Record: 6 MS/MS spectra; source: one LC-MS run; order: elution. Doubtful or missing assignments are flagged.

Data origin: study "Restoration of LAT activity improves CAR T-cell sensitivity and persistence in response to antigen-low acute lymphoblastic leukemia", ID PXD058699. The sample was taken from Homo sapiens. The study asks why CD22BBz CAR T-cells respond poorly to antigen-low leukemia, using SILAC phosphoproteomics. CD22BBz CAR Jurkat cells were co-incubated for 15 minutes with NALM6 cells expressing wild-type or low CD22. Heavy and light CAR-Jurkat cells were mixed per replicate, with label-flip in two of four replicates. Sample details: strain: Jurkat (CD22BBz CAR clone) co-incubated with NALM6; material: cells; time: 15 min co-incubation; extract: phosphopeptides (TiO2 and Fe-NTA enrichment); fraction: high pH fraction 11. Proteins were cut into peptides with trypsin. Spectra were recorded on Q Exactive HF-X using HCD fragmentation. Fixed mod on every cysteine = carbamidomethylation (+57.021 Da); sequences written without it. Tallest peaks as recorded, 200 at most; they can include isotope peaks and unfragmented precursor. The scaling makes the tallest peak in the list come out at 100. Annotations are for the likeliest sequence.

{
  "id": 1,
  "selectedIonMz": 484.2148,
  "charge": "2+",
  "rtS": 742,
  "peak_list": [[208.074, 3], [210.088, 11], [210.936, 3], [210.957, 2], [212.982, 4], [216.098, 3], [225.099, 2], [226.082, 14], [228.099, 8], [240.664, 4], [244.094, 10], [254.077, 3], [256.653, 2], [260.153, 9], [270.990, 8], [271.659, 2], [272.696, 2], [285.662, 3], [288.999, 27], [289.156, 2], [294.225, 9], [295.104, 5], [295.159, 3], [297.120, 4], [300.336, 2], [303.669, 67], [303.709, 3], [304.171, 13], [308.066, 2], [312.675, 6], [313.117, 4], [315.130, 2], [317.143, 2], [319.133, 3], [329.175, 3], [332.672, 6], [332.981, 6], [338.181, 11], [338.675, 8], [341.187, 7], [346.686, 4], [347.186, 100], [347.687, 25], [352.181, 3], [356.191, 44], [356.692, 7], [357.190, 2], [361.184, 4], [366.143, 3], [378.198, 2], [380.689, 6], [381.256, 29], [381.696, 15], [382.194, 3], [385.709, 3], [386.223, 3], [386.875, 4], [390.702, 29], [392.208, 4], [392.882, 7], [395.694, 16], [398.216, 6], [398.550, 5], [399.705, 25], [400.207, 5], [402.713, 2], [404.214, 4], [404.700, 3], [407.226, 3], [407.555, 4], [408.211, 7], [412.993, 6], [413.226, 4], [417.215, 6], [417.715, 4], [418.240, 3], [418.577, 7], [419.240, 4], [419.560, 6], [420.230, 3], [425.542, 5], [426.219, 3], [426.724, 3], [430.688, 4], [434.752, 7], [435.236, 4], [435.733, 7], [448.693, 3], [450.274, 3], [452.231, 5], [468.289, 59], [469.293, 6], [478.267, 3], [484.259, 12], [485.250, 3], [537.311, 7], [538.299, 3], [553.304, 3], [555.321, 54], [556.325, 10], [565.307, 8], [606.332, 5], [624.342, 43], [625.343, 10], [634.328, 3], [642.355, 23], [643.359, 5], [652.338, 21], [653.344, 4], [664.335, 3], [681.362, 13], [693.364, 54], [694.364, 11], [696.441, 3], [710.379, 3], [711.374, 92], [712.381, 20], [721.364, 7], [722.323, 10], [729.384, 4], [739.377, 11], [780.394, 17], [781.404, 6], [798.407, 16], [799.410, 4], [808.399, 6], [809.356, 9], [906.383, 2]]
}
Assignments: b3-H2O (228.099); y2 (294.225); y6-H3PO4^2 (312.675); b4-H3PO4 (315.130); y7-H3PO4^2 (356.191); y7-H3PO4^2+i (356.692); y3 (381.256); y8-H3PO4^2 (399.705); y8-H3PO4^2+i (400.207); y8^2 (448.693); y4-H2O (450.274); y4 (468.289); y4+i (469.293); y5-H2O (537.311); y5-NH3 (538.299); y5 (555.321); y5+i (556.325); y6-H3PO4 (624.342); y6-H3PO4+i (625.343); y7-H3PO4 (711.374); y7-H3PO4+i (712.381); y6 (722.323); y8-H3PO4 (798.407); y8-H3PO4+i (799.410); y7 (809.356)
Top hit: ASSS[Phospho]SSSIR[Label:13C(6)]
How sure: moderate, 75%
Alternative assignments: ASS[Phospho]SSSSIR[Label:13C(6)], very weak, 25%
Too few site-determining ions to place the modification firmly.

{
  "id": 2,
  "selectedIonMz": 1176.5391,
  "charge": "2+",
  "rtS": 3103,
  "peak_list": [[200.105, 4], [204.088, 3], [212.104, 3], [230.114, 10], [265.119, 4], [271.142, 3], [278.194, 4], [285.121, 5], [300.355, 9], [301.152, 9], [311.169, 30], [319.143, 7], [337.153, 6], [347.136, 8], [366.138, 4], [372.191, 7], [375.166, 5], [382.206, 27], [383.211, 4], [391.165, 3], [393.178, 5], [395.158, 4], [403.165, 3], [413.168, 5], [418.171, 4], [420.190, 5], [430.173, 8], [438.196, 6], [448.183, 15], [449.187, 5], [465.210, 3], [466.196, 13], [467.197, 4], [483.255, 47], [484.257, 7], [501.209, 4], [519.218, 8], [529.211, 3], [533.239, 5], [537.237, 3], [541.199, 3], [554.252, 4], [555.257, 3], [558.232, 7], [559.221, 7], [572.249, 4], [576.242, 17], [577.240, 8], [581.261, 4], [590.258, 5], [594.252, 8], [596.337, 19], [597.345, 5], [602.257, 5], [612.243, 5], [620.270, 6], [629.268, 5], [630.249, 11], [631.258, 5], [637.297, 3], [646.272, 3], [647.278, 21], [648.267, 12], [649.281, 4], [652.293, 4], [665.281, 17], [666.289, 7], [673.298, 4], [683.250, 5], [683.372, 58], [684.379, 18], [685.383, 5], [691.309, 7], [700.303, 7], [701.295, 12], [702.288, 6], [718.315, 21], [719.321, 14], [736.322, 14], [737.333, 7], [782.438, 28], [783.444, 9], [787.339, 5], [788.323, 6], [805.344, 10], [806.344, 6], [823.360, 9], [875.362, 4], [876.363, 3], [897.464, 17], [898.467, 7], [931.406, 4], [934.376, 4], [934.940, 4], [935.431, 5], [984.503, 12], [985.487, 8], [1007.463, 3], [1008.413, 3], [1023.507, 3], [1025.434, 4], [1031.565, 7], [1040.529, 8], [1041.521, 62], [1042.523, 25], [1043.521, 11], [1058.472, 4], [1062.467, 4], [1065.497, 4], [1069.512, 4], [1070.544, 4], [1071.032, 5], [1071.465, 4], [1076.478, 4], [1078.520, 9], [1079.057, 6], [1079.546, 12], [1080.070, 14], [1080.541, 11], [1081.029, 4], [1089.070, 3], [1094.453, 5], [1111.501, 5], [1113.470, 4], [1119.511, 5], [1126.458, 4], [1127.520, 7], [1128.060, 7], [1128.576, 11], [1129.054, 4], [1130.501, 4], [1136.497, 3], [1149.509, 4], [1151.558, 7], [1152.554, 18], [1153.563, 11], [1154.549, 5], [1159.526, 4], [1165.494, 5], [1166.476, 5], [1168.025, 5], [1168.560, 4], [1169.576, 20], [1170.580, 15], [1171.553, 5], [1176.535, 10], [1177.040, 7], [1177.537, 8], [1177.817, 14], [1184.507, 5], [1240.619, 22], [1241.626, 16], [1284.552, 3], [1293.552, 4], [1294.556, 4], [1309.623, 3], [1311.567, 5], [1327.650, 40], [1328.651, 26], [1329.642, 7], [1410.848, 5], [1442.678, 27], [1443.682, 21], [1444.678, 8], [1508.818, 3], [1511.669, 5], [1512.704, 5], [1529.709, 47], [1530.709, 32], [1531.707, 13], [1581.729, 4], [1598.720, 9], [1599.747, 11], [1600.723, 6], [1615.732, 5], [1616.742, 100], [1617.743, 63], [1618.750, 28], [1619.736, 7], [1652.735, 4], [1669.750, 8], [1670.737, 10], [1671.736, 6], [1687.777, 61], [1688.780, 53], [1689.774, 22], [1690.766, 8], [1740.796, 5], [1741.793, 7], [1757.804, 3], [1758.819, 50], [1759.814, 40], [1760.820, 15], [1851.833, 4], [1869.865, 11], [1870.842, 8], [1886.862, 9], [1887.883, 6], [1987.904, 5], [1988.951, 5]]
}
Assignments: internal QA (200.105); internal TQ-H2O (212.104); internal TQ (230.114); internal YT (265.119); internal QAA (271.142); internal TQA (301.152); y2 (311.169); b4-H2O (347.136); internal TQAA (372.191); internal YTQ-H2O (375.166); y3 (382.206); y3+i (383.211); internal YTQ (393.178); a5 (438.196); b5-H2O (448.183); b5-H2O+i (449.187); b5 (466.196); b5+i (467.197); y4 (483.255); y4+i (484.257); b6-H2O (576.242); b6-H2O+i (577.240); b6 (594.252); y5 (596.337); y5+i (597.345); a7 (637.297); b7-H2O (647.278); b7-NH3 (648.267); b7 (665.281); b7+i (666.289); y6 (683.372); y6+i (684.379); y6+2i (685.383); b8-H2O (718.315); b8-H2O+i (719.321); b8 (736.322); y7 (782.438); y7+i (783.444); b9-H2O (805.344); b9-H2O+i (806.344); b9 (823.360); y8 (897.464); y8+i (898.467); y19-H2O^2 (934.940); y19-NH3^2 (935.431); y9 (984.503); y10-H2O (1023.507); y10 (1041.521); y10+i (1042.523); y10+2i (1043.521); b12-H2O (1094.453); y22^2 (1119.511); y11-H2O (1151.558); y11-NH3 (1152.554); y11-NH3+i (1153.563); b13-NH3 (1166.476); prec-NH3^2 (1168.025); y11 (1169.576); y11+i (1170.580); prec^2 (1176.535); prec^2+i (1177.040); prec^2+2i (1177.537); y12 (1240.619); y12+i (1241.626); b14-H2O (1293.552); b14-H2O+i (1294.556); y13-H2O (1309.623); y13 (1327.650); y13+i (1328.651); y14 (1442.678); y14+i (1443.682); y14+2i (1444.678); y15 (1529.709); y15+i (1530.709); y15+2i (1531.707); y16-H2O (1598.720); y16 (1616.742); y16+i (1617.743); y16+2i (1618.750); y17-H2O (1669.750); y17-NH3 (1670.737); y17-NH3+i (1671.736); y17 (1687.777); y17+i (1688.780); y17+2i (1689.774); y17+3i (1690.766); y18-H2O (1740.796); y18-NH3 (1741.793); y18 (1758.819); y18+i (1759.814); y18+2i (1760.820); y19-NH3 (1869.865); y19 (1886.862); y20 (1987.904)
Top hit: GGSYTQAASSDSAQGSDVSLTACK[Label:2H(4)]
How sure: very strong, 99%
Mods: a SILAC label on K24
Chemical formula: C93H146[2H]4N28O41S
Calculated monoisotopic mass: 2351.0485 Da
Error: +6.4 ppm
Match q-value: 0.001

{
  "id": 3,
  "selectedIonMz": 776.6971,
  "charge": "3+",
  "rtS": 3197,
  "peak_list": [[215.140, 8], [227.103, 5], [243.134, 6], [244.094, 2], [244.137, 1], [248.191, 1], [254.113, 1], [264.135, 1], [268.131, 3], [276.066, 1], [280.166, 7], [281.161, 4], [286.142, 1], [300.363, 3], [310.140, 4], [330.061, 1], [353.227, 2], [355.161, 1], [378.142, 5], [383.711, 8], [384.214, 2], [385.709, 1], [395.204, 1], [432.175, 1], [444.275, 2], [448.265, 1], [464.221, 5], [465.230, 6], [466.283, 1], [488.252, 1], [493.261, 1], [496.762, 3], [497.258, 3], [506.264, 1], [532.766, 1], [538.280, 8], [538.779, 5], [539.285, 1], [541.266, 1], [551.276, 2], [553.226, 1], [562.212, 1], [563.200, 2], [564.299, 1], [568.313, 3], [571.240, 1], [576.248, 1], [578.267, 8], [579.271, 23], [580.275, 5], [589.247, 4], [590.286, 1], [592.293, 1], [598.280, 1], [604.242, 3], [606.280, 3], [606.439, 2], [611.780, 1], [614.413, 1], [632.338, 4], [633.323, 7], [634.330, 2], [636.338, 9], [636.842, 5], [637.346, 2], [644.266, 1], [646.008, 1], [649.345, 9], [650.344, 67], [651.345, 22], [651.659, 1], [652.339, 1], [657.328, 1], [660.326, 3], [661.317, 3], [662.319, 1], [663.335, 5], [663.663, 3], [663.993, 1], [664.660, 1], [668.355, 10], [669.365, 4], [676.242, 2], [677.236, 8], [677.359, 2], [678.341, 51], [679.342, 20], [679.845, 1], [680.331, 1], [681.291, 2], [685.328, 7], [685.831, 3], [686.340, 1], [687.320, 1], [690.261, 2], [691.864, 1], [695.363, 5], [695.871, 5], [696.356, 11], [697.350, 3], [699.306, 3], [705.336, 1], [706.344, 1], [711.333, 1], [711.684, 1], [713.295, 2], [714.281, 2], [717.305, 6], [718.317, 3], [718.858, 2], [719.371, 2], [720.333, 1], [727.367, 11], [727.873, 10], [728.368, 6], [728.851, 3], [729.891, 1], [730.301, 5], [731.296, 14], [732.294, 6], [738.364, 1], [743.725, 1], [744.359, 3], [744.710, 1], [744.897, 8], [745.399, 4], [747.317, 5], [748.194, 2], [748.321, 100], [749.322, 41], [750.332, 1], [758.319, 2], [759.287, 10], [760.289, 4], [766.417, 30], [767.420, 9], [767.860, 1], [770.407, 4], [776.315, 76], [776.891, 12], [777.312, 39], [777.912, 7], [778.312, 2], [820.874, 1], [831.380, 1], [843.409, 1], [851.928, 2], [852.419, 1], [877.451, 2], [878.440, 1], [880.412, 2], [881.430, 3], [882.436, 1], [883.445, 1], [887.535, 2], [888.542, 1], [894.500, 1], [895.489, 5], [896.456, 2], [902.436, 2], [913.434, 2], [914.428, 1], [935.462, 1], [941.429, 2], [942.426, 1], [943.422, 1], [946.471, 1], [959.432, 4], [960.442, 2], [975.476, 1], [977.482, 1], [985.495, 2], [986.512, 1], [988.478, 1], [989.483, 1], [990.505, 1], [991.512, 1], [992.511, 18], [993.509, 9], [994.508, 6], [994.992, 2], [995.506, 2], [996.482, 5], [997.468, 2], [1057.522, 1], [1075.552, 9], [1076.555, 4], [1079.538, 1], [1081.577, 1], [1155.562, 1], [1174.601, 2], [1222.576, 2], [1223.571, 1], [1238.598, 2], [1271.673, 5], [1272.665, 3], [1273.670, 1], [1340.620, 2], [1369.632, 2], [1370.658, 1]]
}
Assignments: a2 (215.140); b2 (243.134); b2+i (244.137); internal PST-H2O (268.131); internal PST (286.142); y3 (353.227); internal PVT[Phospho] (378.142); y7^2 (383.711); y7^2+i (384.214); internal STDQ (432.175); y9^2 (496.762); y10-H3PO4^2 (538.280); y10-H3PO4^2+i (538.779); y10-H3PO4^2+2i (539.285); y5 (568.313); y10-H2O^2 (578.267); internal PSTSTD (589.247); internal PVT[Phospho]PE (604.242); y12-H3PO4^2 (636.338); y12-H3PO4^2+i (636.842); y12-H3PO4^2+2i (637.346); y6-NH3 (652.339); y12^2 (685.328); y12^2+i (685.831); y7 (766.417); y7+i (767.420); b8 (831.380); y16-H3PO4^2 (851.928); y8-H2O (877.451); y8-NH3 (878.440); b9-H2O (941.429); b9-H2O+i (942.426); b9-H2O+2i (943.422); b9 (959.432); b9+i (960.442); y9-NH3 (975.476); y9 (992.511); y9+i (993.509); y9+2i (994.508); y9+3i (995.506); y10-H3PO4 (1075.552); y10-H3PO4+i (1076.555); b11 (1155.562); b12-H3PO4 (1238.598); y12-H3PO4 (1271.673); y12-H3PO4+i (1272.665); y12-H3PO4+2i (1273.670)
Top hit: LEPSTSTDQPVT[Phospho]PEPTSQATR[Label:13C(6)]
How sure: very strong, 99%
Mods: phosphorylation on T12 and a heavy SILAC label on R21
Chemical formula: C87[13C]6H153N26O41P
Calculated monoisotopic mass: 2327.0625 Da
Error: +3.0 ppm
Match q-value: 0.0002

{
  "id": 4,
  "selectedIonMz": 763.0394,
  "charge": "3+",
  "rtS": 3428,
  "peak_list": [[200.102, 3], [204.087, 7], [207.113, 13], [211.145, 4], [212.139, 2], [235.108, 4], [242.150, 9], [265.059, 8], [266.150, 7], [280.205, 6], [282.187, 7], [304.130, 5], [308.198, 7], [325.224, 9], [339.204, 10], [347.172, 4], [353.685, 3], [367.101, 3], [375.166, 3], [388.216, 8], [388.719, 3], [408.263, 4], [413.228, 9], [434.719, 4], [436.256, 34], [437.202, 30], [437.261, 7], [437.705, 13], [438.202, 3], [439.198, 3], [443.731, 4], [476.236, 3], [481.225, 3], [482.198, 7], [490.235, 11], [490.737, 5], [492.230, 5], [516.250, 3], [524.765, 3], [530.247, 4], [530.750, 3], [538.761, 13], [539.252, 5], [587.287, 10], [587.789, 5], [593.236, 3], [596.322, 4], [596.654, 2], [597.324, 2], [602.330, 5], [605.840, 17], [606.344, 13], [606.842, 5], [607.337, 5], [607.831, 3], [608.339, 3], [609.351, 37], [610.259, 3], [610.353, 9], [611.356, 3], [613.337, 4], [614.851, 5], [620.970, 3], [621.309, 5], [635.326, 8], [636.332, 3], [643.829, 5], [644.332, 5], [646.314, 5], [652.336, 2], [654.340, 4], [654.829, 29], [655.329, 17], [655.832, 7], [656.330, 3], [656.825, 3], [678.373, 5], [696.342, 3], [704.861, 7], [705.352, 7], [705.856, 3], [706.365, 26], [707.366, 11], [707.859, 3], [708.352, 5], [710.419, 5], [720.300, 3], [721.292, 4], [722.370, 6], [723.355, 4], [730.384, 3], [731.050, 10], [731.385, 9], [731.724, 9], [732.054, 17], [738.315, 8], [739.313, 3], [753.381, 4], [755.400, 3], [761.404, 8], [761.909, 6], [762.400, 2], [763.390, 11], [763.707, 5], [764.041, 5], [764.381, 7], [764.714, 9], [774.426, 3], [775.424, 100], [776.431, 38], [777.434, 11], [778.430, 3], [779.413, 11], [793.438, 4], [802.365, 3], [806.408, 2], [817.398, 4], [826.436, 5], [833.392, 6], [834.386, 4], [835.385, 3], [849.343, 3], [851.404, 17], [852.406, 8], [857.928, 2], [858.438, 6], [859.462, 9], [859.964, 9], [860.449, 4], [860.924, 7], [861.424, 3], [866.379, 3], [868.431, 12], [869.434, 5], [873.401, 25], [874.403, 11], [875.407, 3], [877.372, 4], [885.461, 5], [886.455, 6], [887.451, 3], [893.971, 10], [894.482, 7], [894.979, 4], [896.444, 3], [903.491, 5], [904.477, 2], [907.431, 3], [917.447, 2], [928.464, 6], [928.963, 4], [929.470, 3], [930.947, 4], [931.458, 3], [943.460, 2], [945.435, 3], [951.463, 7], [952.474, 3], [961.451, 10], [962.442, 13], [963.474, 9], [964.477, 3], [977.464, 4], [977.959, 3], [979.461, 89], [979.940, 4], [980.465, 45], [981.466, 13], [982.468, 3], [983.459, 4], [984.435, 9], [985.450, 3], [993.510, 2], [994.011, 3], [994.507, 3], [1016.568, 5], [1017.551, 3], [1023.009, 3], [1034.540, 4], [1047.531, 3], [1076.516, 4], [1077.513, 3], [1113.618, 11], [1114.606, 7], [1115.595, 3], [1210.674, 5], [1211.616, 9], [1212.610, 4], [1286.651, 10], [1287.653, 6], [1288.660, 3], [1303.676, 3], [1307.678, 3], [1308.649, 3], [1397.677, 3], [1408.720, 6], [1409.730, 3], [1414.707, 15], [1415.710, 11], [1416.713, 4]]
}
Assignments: internal PL (211.145); b2 (242.150); internal PS[Phospho] (265.059); y2 (282.187); internal PPL (308.198); internal PLQ (339.204); y7-H3PO4^2 (388.216); y7-H3PO4^2+i (388.719); y3 (413.228); internal QPPL (436.256); y7^2 (437.202); internal QPPL+i (437.261); y7^2+i (437.705); y7^2+2i (438.202); b8-H2O^2 (481.225); internal QHSE (482.198); b8^2 (490.235); b8^2+i (490.737); y8-H2O^2 (492.230); b9-NH3^2 (530.247); b9-NH3^2+i (530.750); b9^2 (538.761); b10^2 (587.287); b10^2+i (587.789); y11-H3PO4^2 (605.840); y11-H3PO4^2+i (606.344); y11-H3PO4^2+2i (606.842); y5 (609.351); y5+i (610.353); y5+2i (611.356); b5 (635.326); b5+i (636.332); b11^2 (643.829); b11^2+i (644.332); y11-NH3^2 (646.314); y11^2 (654.829); y11^2+i (655.329); y11^2+2i (655.832); y11^2+3i (656.330); y6-H3PO4 (678.373); b12^2 (707.859); prec-H3PO4^3 (730.384); y7-H3PO4 (775.424); y7-H3PO4+i (776.431); y7-H3PO4+2i (777.434); b7-H2O (833.392); b7 (851.404); b7+i (852.406); y7 (873.401); y7+i (874.403); y7+2i (875.407); y8-H3PO4 (903.491); a8 (951.463); a8+i (952.474); b8-H2O (961.451); b8-NH3 (962.442); b8 (979.461); b8+i (980.465); b8+2i (981.466); b8+3i (982.468); y8-NH3 (984.435); y9-H3PO4 (1016.568); b9 (1076.516); b9+i (1077.513); y10-H3PO4 (1113.618); y11-H3PO4 (1210.674); b11 (1286.651); b11+i (1287.653); b11+2i (1288.660); y11 (1308.649); b12-NH3 (1397.677); b12 (1414.707); b12+i (1415.710); b12+2i (1416.713)
Top hit: LQQQHSEQPPLQPS[Phospho]PVMTR[Label:13C(6)]
How sure: very strong, 99%
Mods: phosphorylation on S14 and a heavy SILAC label on R19
Chemical formula: C88[13C]6H154N29O33PS
Calculated monoisotopic mass: 2286.0923 Da
Error: +1.8 ppm
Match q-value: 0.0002

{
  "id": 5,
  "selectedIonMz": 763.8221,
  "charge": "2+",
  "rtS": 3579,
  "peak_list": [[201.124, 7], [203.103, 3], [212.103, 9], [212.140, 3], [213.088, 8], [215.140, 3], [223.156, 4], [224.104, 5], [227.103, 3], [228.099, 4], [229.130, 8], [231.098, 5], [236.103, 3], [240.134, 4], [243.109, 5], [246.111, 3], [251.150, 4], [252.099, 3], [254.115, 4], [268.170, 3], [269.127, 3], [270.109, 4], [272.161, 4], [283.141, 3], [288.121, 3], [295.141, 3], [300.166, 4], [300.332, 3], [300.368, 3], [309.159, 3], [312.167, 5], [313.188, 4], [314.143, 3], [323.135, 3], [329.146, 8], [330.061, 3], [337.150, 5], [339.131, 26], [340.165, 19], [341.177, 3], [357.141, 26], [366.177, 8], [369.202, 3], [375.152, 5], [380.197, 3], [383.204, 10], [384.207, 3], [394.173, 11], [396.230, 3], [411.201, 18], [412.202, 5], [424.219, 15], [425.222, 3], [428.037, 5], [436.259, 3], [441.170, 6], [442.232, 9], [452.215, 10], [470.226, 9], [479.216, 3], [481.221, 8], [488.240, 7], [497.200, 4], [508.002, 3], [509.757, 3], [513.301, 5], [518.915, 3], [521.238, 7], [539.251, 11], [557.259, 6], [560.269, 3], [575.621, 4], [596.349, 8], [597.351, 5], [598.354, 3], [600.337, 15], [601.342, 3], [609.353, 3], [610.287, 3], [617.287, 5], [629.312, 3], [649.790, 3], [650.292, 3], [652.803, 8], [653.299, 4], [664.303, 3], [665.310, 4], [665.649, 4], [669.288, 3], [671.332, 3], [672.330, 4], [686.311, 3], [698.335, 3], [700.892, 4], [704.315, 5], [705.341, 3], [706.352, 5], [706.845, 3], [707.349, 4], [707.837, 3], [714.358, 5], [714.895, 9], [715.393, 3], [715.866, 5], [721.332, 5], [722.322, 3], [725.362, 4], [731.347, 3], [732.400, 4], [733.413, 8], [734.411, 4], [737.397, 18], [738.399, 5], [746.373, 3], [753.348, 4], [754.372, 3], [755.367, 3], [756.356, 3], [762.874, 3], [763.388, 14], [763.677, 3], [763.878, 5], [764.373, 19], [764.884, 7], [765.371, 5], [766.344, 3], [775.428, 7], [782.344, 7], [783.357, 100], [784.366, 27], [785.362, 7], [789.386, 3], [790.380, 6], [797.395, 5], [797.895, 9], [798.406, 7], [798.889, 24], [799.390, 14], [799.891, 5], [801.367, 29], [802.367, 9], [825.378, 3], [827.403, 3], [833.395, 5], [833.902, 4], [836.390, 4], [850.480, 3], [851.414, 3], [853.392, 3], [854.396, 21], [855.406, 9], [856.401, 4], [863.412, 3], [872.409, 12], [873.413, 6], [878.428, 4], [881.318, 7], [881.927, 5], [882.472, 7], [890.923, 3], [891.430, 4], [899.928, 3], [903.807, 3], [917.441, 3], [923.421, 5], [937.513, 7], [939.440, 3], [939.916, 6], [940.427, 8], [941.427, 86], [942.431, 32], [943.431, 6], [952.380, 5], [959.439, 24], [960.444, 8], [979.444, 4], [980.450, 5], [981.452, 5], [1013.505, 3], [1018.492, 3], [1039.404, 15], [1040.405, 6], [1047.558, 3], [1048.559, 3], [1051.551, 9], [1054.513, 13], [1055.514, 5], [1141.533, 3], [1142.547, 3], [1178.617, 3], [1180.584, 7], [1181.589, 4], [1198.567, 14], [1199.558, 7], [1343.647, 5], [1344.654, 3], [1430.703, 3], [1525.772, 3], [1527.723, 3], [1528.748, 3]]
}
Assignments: a2 (203.103); b2-H2O (213.088); internal TGS-H2O (228.099); b2 (231.098); internal TGS (246.111); b3-H2O (270.109); internal ISA (272.161); b3 (288.121); b4-H2O (357.141); b4 (375.152); y6^2 (441.170); b5-H2O (470.226); b5 (488.240); b6-H2O (557.259); y4 (617.287); y5-H3PO4 (686.311); b8-H2O (725.362); y6-H3PO4 (783.357); y6-H3PO4+i (784.366); y6-H3PO4+2i (785.362); y7-H3PO4 (854.396); y7-H3PO4+i (855.406); y6 (881.318); b10-H3PO4 (941.427); b10-H3PO4+i (942.431); b10-H3PO4+2i (943.431); y7 (952.380); b10 (1039.404); b10+i (1040.405); y9-H3PO4 (1054.513); y9-H3PO4+i (1055.514); y10-H3PO4 (1141.533); y11-H3PO4 (1198.567)
Top hit: ETGSISAPS[Phospho]ECFR[Label:13C(6)]
How sure: weak, 55%
Alternative assignments: ETGSIS[Phospho]APSECFR[Label:13C(6)], weak, 45%
Too few site-determining ions to place the modification firmly.

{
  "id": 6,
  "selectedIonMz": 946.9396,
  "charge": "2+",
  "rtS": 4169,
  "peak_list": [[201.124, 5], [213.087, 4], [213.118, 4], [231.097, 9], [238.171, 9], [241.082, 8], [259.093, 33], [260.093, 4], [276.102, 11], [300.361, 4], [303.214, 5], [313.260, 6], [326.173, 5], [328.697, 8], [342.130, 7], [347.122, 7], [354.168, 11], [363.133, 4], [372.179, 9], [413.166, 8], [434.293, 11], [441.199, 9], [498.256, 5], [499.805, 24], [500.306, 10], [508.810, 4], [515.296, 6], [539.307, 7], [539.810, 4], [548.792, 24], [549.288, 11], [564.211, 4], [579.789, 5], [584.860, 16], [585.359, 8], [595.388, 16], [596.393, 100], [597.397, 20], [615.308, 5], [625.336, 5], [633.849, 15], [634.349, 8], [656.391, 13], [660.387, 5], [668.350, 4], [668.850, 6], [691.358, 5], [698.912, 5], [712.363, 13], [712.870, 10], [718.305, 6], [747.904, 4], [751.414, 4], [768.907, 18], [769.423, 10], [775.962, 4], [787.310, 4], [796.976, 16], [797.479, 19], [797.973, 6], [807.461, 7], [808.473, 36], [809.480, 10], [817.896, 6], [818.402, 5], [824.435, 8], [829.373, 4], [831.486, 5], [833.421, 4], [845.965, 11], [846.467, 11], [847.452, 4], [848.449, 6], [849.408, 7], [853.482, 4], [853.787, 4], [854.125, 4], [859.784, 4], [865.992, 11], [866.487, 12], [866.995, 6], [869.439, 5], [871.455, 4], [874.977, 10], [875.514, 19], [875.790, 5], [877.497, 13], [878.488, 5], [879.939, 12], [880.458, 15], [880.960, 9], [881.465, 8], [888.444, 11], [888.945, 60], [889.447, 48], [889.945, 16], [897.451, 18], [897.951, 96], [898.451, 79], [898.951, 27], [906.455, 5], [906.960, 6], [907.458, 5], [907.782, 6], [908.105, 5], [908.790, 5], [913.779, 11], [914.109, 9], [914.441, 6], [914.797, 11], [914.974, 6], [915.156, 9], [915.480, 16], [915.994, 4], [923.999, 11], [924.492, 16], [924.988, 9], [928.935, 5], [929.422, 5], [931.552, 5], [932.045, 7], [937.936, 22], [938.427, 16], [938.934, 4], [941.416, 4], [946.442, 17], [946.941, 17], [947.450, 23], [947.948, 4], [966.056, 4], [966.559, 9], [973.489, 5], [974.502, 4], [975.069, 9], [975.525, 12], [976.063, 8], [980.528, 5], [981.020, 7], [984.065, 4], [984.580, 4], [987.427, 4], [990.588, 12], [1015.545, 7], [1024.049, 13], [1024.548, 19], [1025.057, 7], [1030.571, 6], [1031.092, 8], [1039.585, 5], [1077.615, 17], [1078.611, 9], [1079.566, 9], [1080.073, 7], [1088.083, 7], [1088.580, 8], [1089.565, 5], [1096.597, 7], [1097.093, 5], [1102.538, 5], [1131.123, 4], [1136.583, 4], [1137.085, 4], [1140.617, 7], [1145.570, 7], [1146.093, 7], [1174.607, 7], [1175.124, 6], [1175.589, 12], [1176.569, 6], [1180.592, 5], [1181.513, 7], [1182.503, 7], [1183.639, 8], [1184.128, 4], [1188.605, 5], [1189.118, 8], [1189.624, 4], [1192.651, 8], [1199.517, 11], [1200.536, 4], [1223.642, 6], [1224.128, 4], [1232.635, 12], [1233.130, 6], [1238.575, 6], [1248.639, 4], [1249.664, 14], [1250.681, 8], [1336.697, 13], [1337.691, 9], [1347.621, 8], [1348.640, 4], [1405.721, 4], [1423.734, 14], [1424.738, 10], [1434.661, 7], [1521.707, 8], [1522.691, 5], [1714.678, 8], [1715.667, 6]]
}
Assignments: internal LS (201.124); internal PD (213.087); a2 (231.097); b2-H2O (241.082); b2 (259.093); b2+i (260.093); y2 (313.260); internal SSGD (347.122); b3-H2O (354.168); b3 (372.179); b4-H2O (441.199); y9-H3PO4^2 (539.307); y9-H3PO4^2+i (539.810); y9-NH3^2 (579.789); y4 (596.393); y4+i (597.397); y11-H3PO4^2 (625.336); y12-H3PO4^2 (668.850); y13-H3PO4^2 (712.363); y13-H3PO4^2+i (712.870); y14-H3PO4^2 (768.907); b8-H2O (787.310); y6 (808.473); y6+i (809.480); y14^2 (817.896); y14^2+i (818.402); y15-H3PO4^2 (833.421); y7-H3PO4 (877.497); prec-H3PO4^2 (897.951); prec-H3PO4^2+i (898.451); prec-H3PO4^2+2i (898.951); prec-H2O^2 (937.936); prec^2 (946.941); prec^2+i (947.450); prec^2+2i (947.948); b10-H3PO4 (987.427); y8-H3PO4 (990.588); y9-H3PO4 (1077.615); y9-H3PO4+i (1078.611); y9 (1175.589); b12-H3PO4 (1199.517); y11-H3PO4 (1249.664); y12-H3PO4 (1336.697); y12-H3PO4+i (1337.691); y13-H3PO4 (1423.734); y13-H3PO4+i (1424.738); y12 (1434.661); y13 (1521.707)
Top hit: EELSSGDSLS[Phospho]PDPWK[Label:2H(4)]R[Label:13C(6)]
How sure: very strong, 99%
Mods: phosphorylation on S10, a SILAC label on K15 and a heavy SILAC label on R16
Chemical formula: C71[13C]6H116[2H]4N21O32P
Calculated monoisotopic mass: 1891.8598 Da
Error: +2.5 ppm